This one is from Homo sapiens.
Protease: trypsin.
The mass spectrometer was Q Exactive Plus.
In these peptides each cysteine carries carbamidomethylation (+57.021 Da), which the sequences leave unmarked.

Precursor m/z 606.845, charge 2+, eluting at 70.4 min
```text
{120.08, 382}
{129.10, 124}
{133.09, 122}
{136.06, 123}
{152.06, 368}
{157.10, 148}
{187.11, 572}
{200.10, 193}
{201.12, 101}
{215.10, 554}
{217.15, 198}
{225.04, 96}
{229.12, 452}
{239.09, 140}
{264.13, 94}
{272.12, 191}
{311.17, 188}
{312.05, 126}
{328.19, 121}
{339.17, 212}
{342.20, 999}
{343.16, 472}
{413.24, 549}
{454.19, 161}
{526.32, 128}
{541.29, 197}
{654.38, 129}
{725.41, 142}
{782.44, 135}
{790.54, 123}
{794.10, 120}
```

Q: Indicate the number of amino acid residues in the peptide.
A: Its length is 12 residues.

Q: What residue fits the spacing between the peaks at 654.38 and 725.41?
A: That is a gap of 71.03, so it matches alanine (A) (residue mass 71.04).

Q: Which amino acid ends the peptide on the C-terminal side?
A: Valine, written V.

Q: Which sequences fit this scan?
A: LDLLAQAGVDVV (prob. 98%)

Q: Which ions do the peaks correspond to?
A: 201.12 -> a2 | 217.15 -> y2 | 229.12 -> b2 | 272.12 -> internal-GVD | 342.20 -> b3 | 343.16 -> internal-AGVD | 413.24 -> y4-H2O | 526.32 -> b5 | 541.29 -> y6-H2O | 654.38 -> b6 | 725.41 -> b7 | 782.44 -> b8